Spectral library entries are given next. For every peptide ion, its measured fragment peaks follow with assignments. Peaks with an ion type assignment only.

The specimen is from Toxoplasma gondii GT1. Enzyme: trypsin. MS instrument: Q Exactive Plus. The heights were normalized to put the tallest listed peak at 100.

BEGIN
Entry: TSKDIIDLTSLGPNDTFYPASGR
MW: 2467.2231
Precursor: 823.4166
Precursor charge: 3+
|| M/Z || Rel. Int. || Annotation ||
|| 171.076 || 4 || b2-18 ||
|| 175.118 || 7 || y1 ||
|| 183.112 || 4 || int. SL-18 ||
|| 201.123 || 8 || int. SL ||
|| 212.102 || 18 || int. PN ||
|| 229.118 || 15 || int. DI ||
|| 244.133 || 19 || y5^2 ||
|| 319.173 || 15 || y3 ||
|| 327.129 || 15 || int. PND ||
|| 384.150 || 6 || int. GPND ||
|| 387.206 || 5 || b7^2 ||
|| 432.208 || 4 || b4 ||
|| 487.260 || 100 || y5 ||
|| 545.291 || 14 || b5 ||
|| 604.280 || 5 || y11-17^2 ||
|| 612.779 || 14 || y11^2 ||
|| 650.325 || 58 || y6 ||
|| 658.371 || 6 || b6 ||
|| 773.405 || 21 || b7 ||
|| 797.394 || 45 || y7 ||
|| 898.439 || 41 || y8 ||
|| 1013.468 || 19 || y9 ||
|| 1127.505 || 8 || y10 ||
|| 1207.535 || 6 || y11-17 ||
|| 1224.567 || 39 || y11 ||
|| 1281.580 || 49 || y12 ||
END
Posterior probability: 99%

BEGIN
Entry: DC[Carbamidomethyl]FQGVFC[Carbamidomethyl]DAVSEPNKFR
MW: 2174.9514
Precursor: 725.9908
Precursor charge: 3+
|| M/Z || Rel. Int. || Annotation ||
|| 175.118 || 8 || y1 ||
|| 248.069 || 21 || a2 ||
|| 276.064 || 94 || b2 ||
|| 276.133 || 23 || int. FQ ||
|| 280.110 || 5 || int. C[Carbamidomethyl]F-28 ||
|| 285.155 || 6 || int. QGV ||
|| 304.165 || 5 || int. GVF ||
|| 308.105 || 7 || int. C[Carbamidomethyl]F ||
|| 322.187 || 13 || y2 ||
|| 331.192 || 6 || y5^2 ||
|| 333.155 || 15 || int. FQG ||
|| 347.103 || 15 || int. C[Carbamidomethyl]DA ||
|| 423.132 || 36 || b3 ||
|| 432.223 || 5 || int. FQGV ||
|| 487.268 || 4 || int. PNKF ||
|| 494.171 || 6 || int. FC[Carbamidomethyl]DA ||
|| 524.283 || 12 || y9^2 ||
|| 661.375 || 81 || y5 ||
|| 661.809 || 8 || y11^2 ||
|| 735.342 || 46 || y12^2 ||
|| 784.884 || 4 || y13^2 ||
|| 790.418 || 17 || y6 ||
|| 813.389 || 47 || y14^2 ||
|| 868.416 || 20 || y15-18^2 ||
|| 868.901 || 24 || y15-17^2 ||
|| 877.445 || 100 || y7 ||
|| 950.961 || 13 || y16^2 ||
|| 976.521 || 41 || y8 ||
|| 1047.554 || 33 || y9 ||
|| 1162.581 || 33 || y10 ||
|| 1322.620 || 22 || y11 ||
|| 1469.669 || 30 || y12 ||
|| 1625.783 || 5 || y14 ||
END
Posterior probability: 99%

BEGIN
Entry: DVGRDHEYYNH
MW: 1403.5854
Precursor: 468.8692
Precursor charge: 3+
|| M/Z || Rel. Int. || Annotation ||
|| 102.055 || 22 || Imm-E ||
|| 110.072 || 100 || Imm-H ||
|| 136.076 || 35 || Imm-Y ||
|| 156.077 || 70 || y1 ||
|| 187.108 || 84 || a2 ||
|| 215.103 || 5 || b2 ||
|| 252.109 || 5 || y2-18 ||
|| 253.092 || 11 || y2-17 ||
|| 270.120 || 19 || y2 ||
|| 340.659 || 13 || b6^2 ||
|| 405.181 || 27 || b7^2 ||
|| 416.155 || 5 || y3-17 ||
|| 430.527 || 8 || y10^3 ||
|| 430.862 || 9 || y10^3+i ||
|| 433.183 || 10 || y3 ||
|| 462.866 || 5 || parent-18^3 ||
|| 463.197 || 7 || parent-17^3 ||
|| 486.714 || 18 || b8^2 ||
|| 543.249 || 6 || b5 ||
|| 568.244 || 6 || b9^2 ||
|| 586.745 || 7 || y9-18^2 ||
|| 587.239 || 17 || y9-17^2 ||
|| 595.753 || 21 || y9^2 ||
|| 596.251 || 27 || y4 ||
|| 680.312 || 17 || b6 ||
|| 725.283 || 3 || y5 ||
END
Posterior probability: 99%